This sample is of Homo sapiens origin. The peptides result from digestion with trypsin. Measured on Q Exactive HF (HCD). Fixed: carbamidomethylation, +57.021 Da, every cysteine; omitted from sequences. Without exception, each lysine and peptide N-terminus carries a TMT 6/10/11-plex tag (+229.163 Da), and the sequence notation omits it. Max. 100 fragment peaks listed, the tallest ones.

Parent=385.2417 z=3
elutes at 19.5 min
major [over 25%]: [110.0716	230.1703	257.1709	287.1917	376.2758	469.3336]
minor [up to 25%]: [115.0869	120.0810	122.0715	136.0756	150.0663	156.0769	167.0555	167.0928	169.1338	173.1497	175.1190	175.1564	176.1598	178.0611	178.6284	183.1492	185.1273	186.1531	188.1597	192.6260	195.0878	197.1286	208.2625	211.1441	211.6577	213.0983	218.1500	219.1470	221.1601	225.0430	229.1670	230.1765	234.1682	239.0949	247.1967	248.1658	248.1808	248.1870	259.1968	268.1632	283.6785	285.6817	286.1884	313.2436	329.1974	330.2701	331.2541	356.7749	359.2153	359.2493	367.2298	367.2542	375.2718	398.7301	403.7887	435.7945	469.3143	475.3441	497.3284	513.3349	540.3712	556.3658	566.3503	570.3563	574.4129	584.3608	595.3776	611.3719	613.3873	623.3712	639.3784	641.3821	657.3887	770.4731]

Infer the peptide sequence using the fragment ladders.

Converting the precursor at m/z 385.2417 (3+) to neutral mass gives 1152.703 Da.

The y series is read from the C-terminus and starts from water plus a proton (19.018):
y1 376.2758: +357.2580 = K(+229.16)
y2 513.3349: +137.0591 = H
y3 570.3563: +57.0214 = G
y4 657.3887: +87.0324 = S
y5 770.4731: +113.0844 = L/I
Spacing between the final y ion and MH+: 383.24 = maybe G + P, after taking off the terminal +229.16; order not shown

For the b series, read from the N-terminus and start from a proton (1.007):
b1 287.1917: +286.1844 = G with the terminal +229.16
b3 497.3284: +210.1367 = maybe L/I + P; order not shown
b4 584.3608: +87.0324 = S
b5 641.3821: +57.0213 = G
The whole peptide (MH+ - H2O) lies 494.32 above the last b ion, matching maybe H + K(+229.16); order not shown

The complement of y 770.4731 lies 97.05 from b 287.1917: P

Spectrum assigned to GPLSGHK (calc. 1152.702 Da). These steps cannot tell L from I.

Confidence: very strong, 99%
Assignments:
m/z 110.0716: imm. H
m/z 167.0928: int GH-CO
m/z 183.1492: int PL-CO
m/z 195.0878: int GH
m/z 211.1441: int PL
m/z 230.1703: cleaved tag
m/z 257.1709: y2++
m/z 259.1968: a1+
m/z 285.6817: y3++
m/z 287.1917: b1+
m/z 329.1974: y4++
m/z 359.2493: y1-NH3+
m/z 376.2758: y1+
m/z 469.3336: a3+
m/z 497.3284: b3+
m/z 513.3349: y2+
m/z 556.3658: a4+
m/z 566.3503: b4-H2O+
m/z 570.3563: y3+
m/z 584.3608: b4+
m/z 613.3873: a5+
m/z 623.3712: b5-H2O+
m/z 639.3784: y4-H2O+
m/z 641.3821: b5+
m/z 657.3887: y4+
m/z 770.4731: y5+